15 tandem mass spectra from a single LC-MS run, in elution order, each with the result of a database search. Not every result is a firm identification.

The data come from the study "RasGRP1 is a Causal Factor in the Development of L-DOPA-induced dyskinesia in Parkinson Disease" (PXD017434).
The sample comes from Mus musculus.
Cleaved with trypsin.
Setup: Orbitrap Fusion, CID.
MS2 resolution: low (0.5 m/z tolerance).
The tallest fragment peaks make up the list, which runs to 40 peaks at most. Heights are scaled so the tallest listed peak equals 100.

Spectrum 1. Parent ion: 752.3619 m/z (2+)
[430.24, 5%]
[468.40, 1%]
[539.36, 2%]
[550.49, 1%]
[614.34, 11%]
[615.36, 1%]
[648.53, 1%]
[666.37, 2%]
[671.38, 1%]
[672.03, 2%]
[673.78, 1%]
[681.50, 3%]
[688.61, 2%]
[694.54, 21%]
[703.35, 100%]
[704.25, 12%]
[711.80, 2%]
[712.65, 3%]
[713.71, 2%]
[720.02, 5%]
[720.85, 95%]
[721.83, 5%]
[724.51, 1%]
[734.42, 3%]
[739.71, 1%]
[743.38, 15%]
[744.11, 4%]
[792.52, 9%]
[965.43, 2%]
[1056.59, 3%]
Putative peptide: [TMT6plex]-HTAPSS[Phospho]PSPGTR, 0.75; or [TMT6plex]-HTAPS[Phospho]SPSPGTR, 0.10
Peak labels (first sequence):
m/z 430.24: y4+
m/z 539.36: b3+
m/z 614.34: y6+
m/z 615.36: y6+ iso1
m/z 703.35: p-H3PO4++
m/z 743.38: p-H2O++
m/z 792.52: b6-H3PO4+
m/z 965.43: y9+
m/z 1056.59: b8-H2O+

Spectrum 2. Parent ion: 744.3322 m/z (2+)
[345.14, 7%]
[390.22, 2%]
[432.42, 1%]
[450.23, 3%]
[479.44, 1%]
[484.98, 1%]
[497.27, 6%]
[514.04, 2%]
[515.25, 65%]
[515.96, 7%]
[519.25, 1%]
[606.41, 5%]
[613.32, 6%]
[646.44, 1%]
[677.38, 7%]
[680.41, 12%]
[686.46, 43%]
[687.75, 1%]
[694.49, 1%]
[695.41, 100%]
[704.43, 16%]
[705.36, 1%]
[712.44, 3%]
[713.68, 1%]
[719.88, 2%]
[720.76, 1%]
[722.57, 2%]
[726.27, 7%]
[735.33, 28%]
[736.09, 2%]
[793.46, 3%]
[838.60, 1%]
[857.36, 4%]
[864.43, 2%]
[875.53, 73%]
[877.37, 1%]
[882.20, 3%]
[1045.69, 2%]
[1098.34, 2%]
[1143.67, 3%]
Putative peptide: [TMT6plex]-DST[Phospho]PTASESQR, 0.95
Bond coverage: 5 of 10
Stretches of unproven order: S2-T3, P4-T5, S7-E8, S9-R11
Peak labels:
m/z 345.14: b1+
m/z 390.22: y3+
m/z 515.25: b3-H3PO4+
m/z 606.41: y5+
m/z 613.32: b3+
m/z 677.38: y6+
m/z 695.41: p-H3PO4++
m/z 735.33: p-H2O++
m/z 793.46: b5-H2O+
m/z 857.36: y8-H2O+
m/z 864.43: b6-H2O+
m/z 875.53: y8+
m/z 1045.69: y10-H3PO4+
m/z 1143.67: y10+

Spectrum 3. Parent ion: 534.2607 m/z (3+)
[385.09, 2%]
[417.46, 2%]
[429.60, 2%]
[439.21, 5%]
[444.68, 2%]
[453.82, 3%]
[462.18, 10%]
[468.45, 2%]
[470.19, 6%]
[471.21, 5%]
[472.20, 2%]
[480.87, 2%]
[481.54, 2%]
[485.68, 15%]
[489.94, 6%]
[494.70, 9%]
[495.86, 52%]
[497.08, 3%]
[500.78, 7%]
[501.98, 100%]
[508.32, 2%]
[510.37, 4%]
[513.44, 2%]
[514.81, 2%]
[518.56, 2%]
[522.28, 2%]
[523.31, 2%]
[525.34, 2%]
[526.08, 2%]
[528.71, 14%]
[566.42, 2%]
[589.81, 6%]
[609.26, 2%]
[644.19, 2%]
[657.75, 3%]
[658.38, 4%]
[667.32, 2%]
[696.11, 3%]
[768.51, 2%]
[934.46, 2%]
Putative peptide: [TMT6plex]-IQPVTHSGQHS[Phospho]T, 0.90; or [TMT6plex]-IQPVTHSGQHST[Phospho], 0.10
Bond coverage: 3 of 11
Stretches of unproven order: I1-H6, S7-G8, Q9-S11
Peak labels (first sequence):
m/z 462.18: b11-H3PO4+++
m/z 494.70: b11+++
m/z 501.98: p-H3PO4+++
m/z 525.34: b8++
m/z 528.71: p-H2O+++
m/z 696.11: y6+

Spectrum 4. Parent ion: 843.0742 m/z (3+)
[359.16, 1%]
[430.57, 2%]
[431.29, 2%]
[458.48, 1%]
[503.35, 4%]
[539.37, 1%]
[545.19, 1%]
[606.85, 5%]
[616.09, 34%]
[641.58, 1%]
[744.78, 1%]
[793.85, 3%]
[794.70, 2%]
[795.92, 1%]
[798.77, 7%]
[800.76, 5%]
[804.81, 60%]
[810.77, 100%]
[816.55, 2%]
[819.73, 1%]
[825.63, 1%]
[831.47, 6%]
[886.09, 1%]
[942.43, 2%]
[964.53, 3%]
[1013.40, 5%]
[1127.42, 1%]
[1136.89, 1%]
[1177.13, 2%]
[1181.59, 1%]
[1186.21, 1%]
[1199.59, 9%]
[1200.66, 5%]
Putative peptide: [TMT6plex]-EVSGPNETSS[Phospho]PGSEK[TMT6plex]PSGSR, 0.60; or [TMT6plex]-EVSGPNETS[Phospho]SPGSEK[TMT6plex]PSGSR, 0.15; or [TMT6plex]-EVSGPNET[Phospho]SSPGSEK[TMT6plex]PSGSR, 0.10
Peak labels (first sequence):
m/z 503.35: y5+
m/z 606.85: y10-H2O++
m/z 616.09: y10++
m/z 793.85: y13++
m/z 810.77: p-H3PO4+++
m/z 1013.40: b15++
m/z 1199.59: b10-H3PO4+
m/z 1200.66: b10-H3PO4+ iso1

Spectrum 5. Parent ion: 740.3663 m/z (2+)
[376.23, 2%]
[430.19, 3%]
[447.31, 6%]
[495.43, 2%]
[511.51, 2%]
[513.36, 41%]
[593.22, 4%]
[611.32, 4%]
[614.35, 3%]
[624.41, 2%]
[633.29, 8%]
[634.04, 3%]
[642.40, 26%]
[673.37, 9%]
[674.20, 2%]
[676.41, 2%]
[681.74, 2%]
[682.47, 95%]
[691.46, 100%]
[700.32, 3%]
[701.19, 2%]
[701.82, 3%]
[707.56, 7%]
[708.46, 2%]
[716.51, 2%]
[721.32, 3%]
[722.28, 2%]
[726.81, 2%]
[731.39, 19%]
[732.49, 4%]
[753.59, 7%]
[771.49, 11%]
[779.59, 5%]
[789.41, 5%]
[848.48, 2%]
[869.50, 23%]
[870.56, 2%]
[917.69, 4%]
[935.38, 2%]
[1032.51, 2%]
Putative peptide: [TMT6plex]-TVT[Phospho]PASS[Phospho]AK[TMT6plex], 0.70; or [TMT6plex]-TVT[Phospho]PAS[Phospho]SAK[TMT6plex], 0.15; or [TMT6plex]-T[Phospho]VTPASS[Phospho]AK[TMT6plex], 0.10
Peak labels (first sequence):
m/z 376.23: y1+
m/z 447.31: y2+
m/z 513.36: b3-H3PO4+
m/z 593.22: b3-H2O+
m/z 611.32: b3+
m/z 614.35: y3+
m/z 691.46: p-H3PO4++
m/z 731.39: p-H2O++
m/z 771.49: y6-H3PO4+
m/z 779.59: b5+
m/z 848.48: b6-H2O+
m/z 869.50: y6+
m/z 870.56: y6+ iso1
m/z 935.38: b7-H3PO4+

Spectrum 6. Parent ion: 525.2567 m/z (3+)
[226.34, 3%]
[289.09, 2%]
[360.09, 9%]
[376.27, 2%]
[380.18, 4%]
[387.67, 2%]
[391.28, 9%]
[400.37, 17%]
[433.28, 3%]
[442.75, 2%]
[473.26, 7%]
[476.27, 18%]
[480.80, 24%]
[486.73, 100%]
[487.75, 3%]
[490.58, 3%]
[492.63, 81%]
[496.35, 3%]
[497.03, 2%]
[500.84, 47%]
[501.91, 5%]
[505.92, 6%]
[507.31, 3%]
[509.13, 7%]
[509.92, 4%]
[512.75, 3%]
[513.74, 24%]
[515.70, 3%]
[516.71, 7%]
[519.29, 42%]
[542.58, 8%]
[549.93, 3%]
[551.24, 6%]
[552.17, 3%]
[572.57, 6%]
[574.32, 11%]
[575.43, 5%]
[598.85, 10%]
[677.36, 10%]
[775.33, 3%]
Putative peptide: [TMT6plex]-GGYST[Phospho]PQTLANR, 0.75; or [TMT6plex]-GGYS[Phospho]TPQTLANR, 0.20
Peak labels (first sequence):
m/z 289.09: y2+
m/z 360.09: y3+
m/z 387.67: b6-H3PO4++
m/z 391.28: y7-H2O++
m/z 400.37: y7++
m/z 473.26: y4+
m/z 492.63: p-H3PO4+++
m/z 500.84: b7++
m/z 507.31: b3+
m/z 519.29: p-H2O+++
m/z 551.24: b8++
m/z 574.32: y5+
m/z 575.43: y5+ iso1
m/z 598.85: b9-H2O++
m/z 677.36: b5-H3PO4+
m/z 775.33: b5+

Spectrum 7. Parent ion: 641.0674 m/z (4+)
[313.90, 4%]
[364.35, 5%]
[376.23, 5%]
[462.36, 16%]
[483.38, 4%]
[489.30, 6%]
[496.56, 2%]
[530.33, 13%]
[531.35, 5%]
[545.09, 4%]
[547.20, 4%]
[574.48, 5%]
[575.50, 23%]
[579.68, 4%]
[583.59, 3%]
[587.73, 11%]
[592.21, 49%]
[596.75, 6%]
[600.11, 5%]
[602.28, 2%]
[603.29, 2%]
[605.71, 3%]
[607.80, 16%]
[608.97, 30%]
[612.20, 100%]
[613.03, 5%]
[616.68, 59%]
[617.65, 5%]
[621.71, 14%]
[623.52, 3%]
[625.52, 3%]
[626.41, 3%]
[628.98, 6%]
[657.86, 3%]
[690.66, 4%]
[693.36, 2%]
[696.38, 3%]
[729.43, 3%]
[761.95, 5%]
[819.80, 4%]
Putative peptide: [TMT6plex]-SDDSK[TMT6plex]S[Phospho]SS[Phospho]PEPVTHLK[TMT6plex], 0.35; or [TMT6plex]-SDDSK[TMT6plex]SS[Phospho]S[Phospho]PEPVTHLK[TMT6plex], 0.30; or [TMT6plex]-SDDS[Phospho]K[TMT6plex]SSS[Phospho]PEPVTHLK[TMT6plex], 0.25; or [TMT6plex]-S[Phospho]DDSK[TMT6plex]SSS[Phospho]PEPVTHLK[TMT6plex], 0.05
Peak labels (first sequence):
m/z 376.23: y1+
m/z 462.36: y6++
m/z 489.30: y2+
m/z 547.20: b3+
m/z 574.48: b7-H3PO4++
m/z 575.50: y8++
m/z 616.68: p-H3PO4++++
m/z 657.86: b8-H3PO4++

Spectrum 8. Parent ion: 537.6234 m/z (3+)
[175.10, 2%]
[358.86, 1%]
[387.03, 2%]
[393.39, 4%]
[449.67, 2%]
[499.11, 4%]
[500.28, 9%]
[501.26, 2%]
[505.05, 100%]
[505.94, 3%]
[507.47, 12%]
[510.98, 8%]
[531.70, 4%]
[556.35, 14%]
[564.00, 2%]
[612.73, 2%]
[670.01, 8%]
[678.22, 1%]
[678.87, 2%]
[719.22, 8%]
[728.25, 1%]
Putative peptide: [TMT6plex]-EK[TMT6plex]S[Phospho]LDLPDR, 0.99
Bond coverage: 5 of 8
Stretches of unproven order: E1-S3, P7-D8
Peak labels:
m/z 387.03: y3+
m/z 393.39: b3-H3PO4++
m/z 499.11: b4++
m/z 500.28: y4+
m/z 501.26: y4+ iso1
m/z 505.05: p-H3PO4+++
m/z 507.47: b5-H3PO4++
m/z 531.70: p-H2O+++
m/z 556.35: b5++
m/z 564.00: b6-H3PO4++
m/z 670.01: b8-H3PO4++
m/z 719.22: b8++
m/z 728.25: y6+

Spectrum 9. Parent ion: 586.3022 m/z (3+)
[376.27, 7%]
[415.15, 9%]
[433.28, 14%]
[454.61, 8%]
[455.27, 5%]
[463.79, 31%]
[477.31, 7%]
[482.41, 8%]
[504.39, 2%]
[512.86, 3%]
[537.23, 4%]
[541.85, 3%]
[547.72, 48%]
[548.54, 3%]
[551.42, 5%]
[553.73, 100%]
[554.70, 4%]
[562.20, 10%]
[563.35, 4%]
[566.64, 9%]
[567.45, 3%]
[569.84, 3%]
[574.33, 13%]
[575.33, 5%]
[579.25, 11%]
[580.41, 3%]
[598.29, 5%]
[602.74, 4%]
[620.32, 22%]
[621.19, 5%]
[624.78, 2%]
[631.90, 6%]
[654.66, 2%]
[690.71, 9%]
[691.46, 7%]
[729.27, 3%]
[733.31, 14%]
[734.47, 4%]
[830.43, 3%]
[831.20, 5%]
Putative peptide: [TMT6plex]-EFTGS[Phospho]PPPSATK[TMT6plex], 0.80; or [TMT6plex]-EFT[Phospho]GSPPPSATK[TMT6plex], 0.15
Peak labels (first sequence):
m/z 376.27: y1+
m/z 415.15: y6++
m/z 463.79: y7++
m/z 477.31: y2+
m/z 547.72: y8++
m/z 553.73: p-H3PO4+++
m/z 562.20: b8++
m/z 579.25: a3+
m/z 733.31: b5-H3PO4+
m/z 734.47: b5-H3PO4+ iso1
m/z 830.43: b6-H3PO4+
m/z 831.20: b5+

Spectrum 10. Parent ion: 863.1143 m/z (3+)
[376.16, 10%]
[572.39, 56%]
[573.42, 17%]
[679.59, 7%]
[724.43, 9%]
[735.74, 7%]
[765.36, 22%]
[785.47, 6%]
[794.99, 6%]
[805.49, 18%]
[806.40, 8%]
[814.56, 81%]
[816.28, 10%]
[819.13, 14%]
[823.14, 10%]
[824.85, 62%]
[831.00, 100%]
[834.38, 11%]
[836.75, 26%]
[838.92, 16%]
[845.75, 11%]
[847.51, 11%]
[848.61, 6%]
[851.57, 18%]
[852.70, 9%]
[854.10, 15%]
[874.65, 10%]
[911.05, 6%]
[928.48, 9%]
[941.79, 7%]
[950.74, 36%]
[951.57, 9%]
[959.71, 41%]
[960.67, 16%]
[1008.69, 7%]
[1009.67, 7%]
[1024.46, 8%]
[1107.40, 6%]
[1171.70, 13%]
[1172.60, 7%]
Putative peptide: [TMT6plex]-QQPALEQFPEAAAHST[Phospho]PVK[TMT6plex], 0.75; or [TMT6plex]-QQPALEQFPEAAAHS[Phospho]TPVK[TMT6plex], 0.15
Peak labels (first sequence):
m/z 376.16: y1+
m/z 572.39: y3+
m/z 573.42: y3+ iso1
m/z 874.65: b14++
m/z 911.05: y14++
m/z 950.74: y7-H3PO4+
m/z 951.57: y7-H3PO4+ iso1
m/z 959.71: b16-H3PO4++
m/z 1024.46: b7+
m/z 1171.70: b8+

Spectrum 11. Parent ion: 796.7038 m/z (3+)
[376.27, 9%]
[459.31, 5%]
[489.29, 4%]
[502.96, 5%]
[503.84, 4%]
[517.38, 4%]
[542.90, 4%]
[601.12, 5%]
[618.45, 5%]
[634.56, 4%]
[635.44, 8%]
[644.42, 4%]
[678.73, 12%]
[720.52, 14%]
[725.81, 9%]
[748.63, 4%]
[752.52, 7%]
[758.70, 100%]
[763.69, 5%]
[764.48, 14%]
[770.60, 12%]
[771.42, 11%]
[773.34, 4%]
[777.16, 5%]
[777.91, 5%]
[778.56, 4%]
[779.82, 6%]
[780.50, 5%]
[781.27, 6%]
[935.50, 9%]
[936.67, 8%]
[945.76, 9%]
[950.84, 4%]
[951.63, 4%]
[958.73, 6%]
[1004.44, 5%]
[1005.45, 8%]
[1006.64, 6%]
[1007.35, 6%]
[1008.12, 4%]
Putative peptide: [TMT6plex]-LDHALSS[Phospho]PSS[Phospho]PC[Carbamidomethyl]EEIK[TMT6plex], 0.60; or [TMT6plex]-LDHALS[Phospho]SPSS[Phospho]PC[Carbamidomethyl]EEIK[TMT6plex], 0.15; or [TMT6plex]-LDHALSS[Phospho]PS[Phospho]SPC[Carbamidomethyl]EEIK[TMT6plex], 0.10
Peak labels (first sequence):
m/z 376.27: y1+
m/z 489.29: y2+
m/z 618.45: y3+
m/z 678.73: y9++
m/z 764.48: p-H3PO4+++
m/z 935.50: b7-H3PO4+
m/z 1004.44: y6+
m/z 1005.45: a7+

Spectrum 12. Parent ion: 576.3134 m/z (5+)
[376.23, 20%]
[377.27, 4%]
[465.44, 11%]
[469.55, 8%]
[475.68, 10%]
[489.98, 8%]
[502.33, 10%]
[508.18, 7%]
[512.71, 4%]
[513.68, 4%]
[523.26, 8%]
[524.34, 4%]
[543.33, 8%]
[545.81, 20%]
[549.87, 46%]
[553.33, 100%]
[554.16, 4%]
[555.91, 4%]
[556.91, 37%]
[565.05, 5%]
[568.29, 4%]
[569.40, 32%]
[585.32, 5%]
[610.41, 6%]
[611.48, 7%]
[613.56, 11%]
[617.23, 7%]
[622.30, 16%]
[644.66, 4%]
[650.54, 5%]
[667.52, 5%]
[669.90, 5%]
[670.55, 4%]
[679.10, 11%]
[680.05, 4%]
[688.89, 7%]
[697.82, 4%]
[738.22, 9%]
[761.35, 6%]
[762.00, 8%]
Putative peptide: [TMT6plex]-K[TMT6plex]LGGDVS[Phospho]PTQIDVSQFGSFK[TMT6plex], 0.55; or [TMT6plex]-K[TMT6plex]LGGDVSPTQIDVS[Phospho]QFGSFK[TMT6plex], 0.20; or [TMT6plex]-K[TMT6plex]LGGDVSPT[Phospho]QIDVSQFGSFK[TMT6plex], 0.05
Peak labels (first sequence):
m/z 376.23: y1+
m/z 377.27: y1+ iso1
m/z 465.44: b5++
m/z 523.26: y2+
m/z 556.91: p-H3PO4^5
m/z 610.41: y3+
m/z 622.30: y9++
m/z 667.52: y4+
m/z 679.10: y10++

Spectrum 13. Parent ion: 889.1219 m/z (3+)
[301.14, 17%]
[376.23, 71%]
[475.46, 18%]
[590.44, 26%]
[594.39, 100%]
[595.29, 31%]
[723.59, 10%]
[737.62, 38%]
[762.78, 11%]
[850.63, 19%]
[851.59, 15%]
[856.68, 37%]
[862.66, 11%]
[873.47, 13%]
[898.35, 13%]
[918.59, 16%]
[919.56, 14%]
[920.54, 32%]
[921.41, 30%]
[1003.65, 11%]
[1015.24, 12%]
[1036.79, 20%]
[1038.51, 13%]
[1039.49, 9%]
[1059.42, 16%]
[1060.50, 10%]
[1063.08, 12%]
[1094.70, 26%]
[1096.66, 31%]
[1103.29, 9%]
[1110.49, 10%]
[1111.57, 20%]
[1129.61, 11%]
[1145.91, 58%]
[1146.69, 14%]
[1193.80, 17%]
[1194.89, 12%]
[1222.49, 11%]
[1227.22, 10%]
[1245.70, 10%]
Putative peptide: [TMT6plex]-APPVPGAVS[Phospho]GGSGEVDELFDVK[TMT6plex], 0.50; or [TMT6plex]-APPVPGAVSGGS[Phospho]GEVDELFDVK[TMT6plex], 0.45
Peak labels (first sequence):
m/z 301.14: b1+
m/z 376.23: y1+
m/z 475.46: y2+
m/z 590.44: y3+
m/z 594.39: b4+
m/z 595.29: b4+ iso1
m/z 762.78: y12++
m/z 850.63: y5+
m/z 856.68: p-H3PO4+++
m/z 918.59: b8+
m/z 1036.79: y18++
m/z 1038.51: b19++
m/z 1094.70: y7+
m/z 1145.91: b21++
m/z 1193.80: y8+
m/z 1194.89: y8+ iso1
m/z 1245.70: b13-H3PO4+

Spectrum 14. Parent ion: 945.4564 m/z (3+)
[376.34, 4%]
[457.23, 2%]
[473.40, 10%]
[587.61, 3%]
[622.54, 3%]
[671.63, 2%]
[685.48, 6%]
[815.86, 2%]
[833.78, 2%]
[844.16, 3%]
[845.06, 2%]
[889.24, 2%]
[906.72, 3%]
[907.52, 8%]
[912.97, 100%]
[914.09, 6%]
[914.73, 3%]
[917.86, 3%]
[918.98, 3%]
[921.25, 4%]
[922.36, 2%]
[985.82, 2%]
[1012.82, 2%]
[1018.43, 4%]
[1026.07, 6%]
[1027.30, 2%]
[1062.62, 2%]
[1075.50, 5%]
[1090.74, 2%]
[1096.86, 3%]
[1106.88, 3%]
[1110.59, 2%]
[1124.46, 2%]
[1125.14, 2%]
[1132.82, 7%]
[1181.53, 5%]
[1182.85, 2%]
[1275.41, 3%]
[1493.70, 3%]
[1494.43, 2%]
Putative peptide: [TMT6plex]-NLIDSMDQEAFHGFS[Phospho]FVNPK[TMT6plex], 0.99
Bond coverage: 7 of 19
Stretches of unproven order: N1-D4, S5-D7, Q8-F11, G13-V17
Peak labels:
m/z 376.34: y1+
m/z 473.40: y2+
m/z 587.61: y3+
m/z 622.54: y9-H3PO4++
m/z 671.63: y9++
m/z 685.48: b4+
m/z 815.86: b12++
m/z 912.97: p-H3PO4+++
m/z 1018.43: b7+
m/z 1026.07: b16-H3PO4++
m/z 1132.82: b18-H3PO4++
m/z 1493.70: b11+

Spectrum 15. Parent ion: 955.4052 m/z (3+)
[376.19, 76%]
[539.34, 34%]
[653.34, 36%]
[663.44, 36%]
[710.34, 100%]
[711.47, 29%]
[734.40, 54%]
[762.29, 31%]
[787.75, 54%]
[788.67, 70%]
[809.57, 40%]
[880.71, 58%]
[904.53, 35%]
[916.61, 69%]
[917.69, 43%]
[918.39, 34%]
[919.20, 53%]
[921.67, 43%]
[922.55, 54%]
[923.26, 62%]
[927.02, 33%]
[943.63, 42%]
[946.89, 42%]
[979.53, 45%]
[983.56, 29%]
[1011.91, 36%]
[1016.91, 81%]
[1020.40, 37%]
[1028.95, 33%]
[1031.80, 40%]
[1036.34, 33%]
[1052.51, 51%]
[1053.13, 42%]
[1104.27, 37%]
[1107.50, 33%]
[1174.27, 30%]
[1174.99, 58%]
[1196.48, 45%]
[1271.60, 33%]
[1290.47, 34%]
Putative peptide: [Acetyl]-SGS[Phospho]YDEASEEITDSFWEVGNYK[TMT6plex], 0.45; or [Acetyl]-S[Phospho]GSYDEASEEITDSFWEVGNYK[TMT6plex], 0.40; or [Acetyl]-SGSYDEAS[Phospho]EEITDSFWEVGNYK[TMT6plex], 0.05
Peak labels (first sequence):
m/z 376.19: y1+
m/z 539.34: y2+
m/z 653.34: y3+
m/z 710.34: y4+
m/z 711.47: y4+ iso1
m/z 787.75: y11++
m/z 809.57: y5+
m/z 919.20: b8+
m/z 922.55: p-H3PO4+++
m/z 979.53: b17-H3PO4++
m/z 1016.91: y15++
m/z 1052.51: y16++
m/z 1174.99: y18++
m/z 1271.60: y8+
m/z 1290.47: b11+